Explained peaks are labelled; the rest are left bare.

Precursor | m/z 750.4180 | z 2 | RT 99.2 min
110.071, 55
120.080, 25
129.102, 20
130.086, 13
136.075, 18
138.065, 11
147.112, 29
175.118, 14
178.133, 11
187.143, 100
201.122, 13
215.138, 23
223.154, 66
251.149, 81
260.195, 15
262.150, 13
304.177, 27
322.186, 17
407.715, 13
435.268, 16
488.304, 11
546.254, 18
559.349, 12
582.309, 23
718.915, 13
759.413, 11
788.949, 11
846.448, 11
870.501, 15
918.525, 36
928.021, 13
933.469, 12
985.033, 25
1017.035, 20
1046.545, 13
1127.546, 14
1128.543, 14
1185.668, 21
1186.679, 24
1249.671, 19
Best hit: no reliable match
Observed mass: 1498.821 Da

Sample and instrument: Enzyme used for proteolysis: trypsin. Peptides were fragmented with HCD and the spectra were recorded on Q Exactive.